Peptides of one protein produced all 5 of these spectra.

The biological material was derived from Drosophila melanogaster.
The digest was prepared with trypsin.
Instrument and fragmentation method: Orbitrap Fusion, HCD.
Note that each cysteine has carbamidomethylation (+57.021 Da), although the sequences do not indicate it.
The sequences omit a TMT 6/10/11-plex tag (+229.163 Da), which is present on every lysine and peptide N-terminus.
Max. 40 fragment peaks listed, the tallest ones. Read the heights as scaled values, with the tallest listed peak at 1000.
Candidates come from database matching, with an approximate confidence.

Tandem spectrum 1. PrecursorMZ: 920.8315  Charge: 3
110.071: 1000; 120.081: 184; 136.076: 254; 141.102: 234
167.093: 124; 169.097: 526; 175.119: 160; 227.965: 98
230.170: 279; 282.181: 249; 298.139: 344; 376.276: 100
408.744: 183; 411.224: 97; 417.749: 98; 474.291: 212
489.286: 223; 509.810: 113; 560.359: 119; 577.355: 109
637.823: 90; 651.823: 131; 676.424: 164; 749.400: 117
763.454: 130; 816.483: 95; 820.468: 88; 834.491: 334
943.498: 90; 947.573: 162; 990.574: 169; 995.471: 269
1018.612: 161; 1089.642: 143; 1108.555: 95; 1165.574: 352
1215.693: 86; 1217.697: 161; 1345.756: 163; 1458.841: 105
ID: SATPYMDLGHLQQVAVISNLFAR
Reliability: confident
Competing matches: none
Identified fragments: 110.071 [imm. H], 1165.574 [b9], 230.170 [intact tag], 995.471 [b7], 136.076 [imm. Y], 489.286 [b3], 120.081 [imm. F], 990.574 [y9], 1345.756 [y12], 1217.697 [y11], 175.119 [y1], 1089.642 [y10], 651.823 [b10 2+], 749.400 [b5], 1458.841 [y13], 1108.555 [b8], 820.468 [y7]

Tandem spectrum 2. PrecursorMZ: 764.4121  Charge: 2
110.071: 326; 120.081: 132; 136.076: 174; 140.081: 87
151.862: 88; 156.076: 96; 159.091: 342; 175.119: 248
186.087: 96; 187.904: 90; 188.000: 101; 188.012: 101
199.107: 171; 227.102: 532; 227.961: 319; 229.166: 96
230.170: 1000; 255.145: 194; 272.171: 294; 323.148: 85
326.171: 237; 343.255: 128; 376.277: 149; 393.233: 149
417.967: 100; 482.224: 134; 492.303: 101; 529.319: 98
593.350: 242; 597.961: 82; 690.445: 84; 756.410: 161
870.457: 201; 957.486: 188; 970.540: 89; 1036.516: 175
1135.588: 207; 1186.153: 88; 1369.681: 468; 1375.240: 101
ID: YVTYNSWLPR
Reliability: confident
Competing matches: none
Identified fragments: 230.170 [intact tag], 159.091 [imm. W], 272.171 [y2], 175.119 [y1], 593.350 [b3], 1135.588 [y9], 870.457 [b5], 255.145 [y2-NH3], 957.486 [b6], 1036.516 [y8], 136.076 [imm. Y], 756.410 [b4], 393.233 [b1], 492.303 [b2]

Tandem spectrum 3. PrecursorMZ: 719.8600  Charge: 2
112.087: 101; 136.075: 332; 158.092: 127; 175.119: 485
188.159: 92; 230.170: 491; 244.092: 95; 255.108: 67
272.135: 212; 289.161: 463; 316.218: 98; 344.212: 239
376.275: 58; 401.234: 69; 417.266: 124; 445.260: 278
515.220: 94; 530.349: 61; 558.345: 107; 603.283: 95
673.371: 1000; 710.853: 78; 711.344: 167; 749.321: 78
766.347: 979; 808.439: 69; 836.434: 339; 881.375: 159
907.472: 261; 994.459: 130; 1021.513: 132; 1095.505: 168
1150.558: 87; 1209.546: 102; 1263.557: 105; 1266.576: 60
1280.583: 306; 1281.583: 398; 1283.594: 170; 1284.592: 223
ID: NTIDYANENR
Reliability: confident
Competing matches: none
Identified fragments: 673.371 [b4], 766.347 [y6], 230.170 [intact tag], 175.119 [y1], 289.161 [y2], 836.434 [b5], 136.075 [imm. Y], 445.260 [b2], 907.472 [b6], 344.212 [b1], 272.135 [y2-NH3], 1095.505 [y9], 711.344 [precursor-NH3 2+], 881.375 [y7], 1021.513 [b7], 994.459 [y8], 158.092 [y1-NH3], 417.266 [a2], 558.345 [b3], 112.087 [imm. R-NH3], 316.218 [a1], 244.092 [NE internal], 603.283 [y5], 515.220 [y4-NH3], 1150.558 [b8], 749.321 [y6-NH3], 710.853 [precursor-H2O 2+], 808.439 [a5], 530.349 [a3]

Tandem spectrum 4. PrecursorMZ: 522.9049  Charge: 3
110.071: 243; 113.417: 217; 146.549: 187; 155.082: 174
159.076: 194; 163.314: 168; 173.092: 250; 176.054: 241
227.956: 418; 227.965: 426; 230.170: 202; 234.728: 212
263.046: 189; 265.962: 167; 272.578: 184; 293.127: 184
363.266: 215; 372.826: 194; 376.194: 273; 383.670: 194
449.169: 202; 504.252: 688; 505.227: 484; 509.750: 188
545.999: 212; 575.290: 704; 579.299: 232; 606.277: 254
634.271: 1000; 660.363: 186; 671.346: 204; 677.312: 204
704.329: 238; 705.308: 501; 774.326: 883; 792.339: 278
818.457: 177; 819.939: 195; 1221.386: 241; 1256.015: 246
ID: DCEASAEAGANSR
Reliability: confident
Competing matches: none
Identified fragments: 634.271 [b3], 774.326 [b5-H2O], 575.290 [y6], 504.252 [y5], 705.308 [b4], 505.227 [b2], 792.339 [b5], 376.194 [y3], 606.277 [a3], 704.329 [y7], 677.312 [a4], 230.170 [intact tag], 159.076 [AS internal]

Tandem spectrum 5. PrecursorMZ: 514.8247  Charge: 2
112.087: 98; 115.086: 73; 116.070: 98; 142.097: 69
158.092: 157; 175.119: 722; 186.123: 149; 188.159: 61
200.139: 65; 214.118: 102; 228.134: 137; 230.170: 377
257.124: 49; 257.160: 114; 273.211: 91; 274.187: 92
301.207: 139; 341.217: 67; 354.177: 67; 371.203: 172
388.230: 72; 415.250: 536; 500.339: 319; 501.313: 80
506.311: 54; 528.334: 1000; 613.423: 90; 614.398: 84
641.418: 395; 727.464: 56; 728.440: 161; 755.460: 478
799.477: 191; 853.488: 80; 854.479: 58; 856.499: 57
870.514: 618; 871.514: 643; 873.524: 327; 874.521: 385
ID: ANLINVR
Reliability: confident
Competing matches: none
Identified fragments: 528.334 [b3], 175.119 [y1], 415.250 [b2], 755.460 [b5], 641.418 [b4], 230.170 [intact tag], 500.339 [a3], 371.203 [y3-NH3], 728.440 [y6], 158.092 [y1-NH3], 186.123 [NV-CO internal], 301.207 [b1], 228.134 [NL internal], 257.160 [y2-NH3], 214.118 [NV internal], 112.087 [imm. R-NH3], 274.187 [y2], 273.211 [a1], 613.423 [a4], 614.398 [y5], 501.313 [y4], 388.230 [y3], 341.217 [NLI internal], 200.139 [NL-CO internal], 727.464 [a5], 506.311 [precursor-NH3 2+]

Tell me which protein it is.
Nuclear pore complex protein Nup205 (Nup205, Q8IQV9).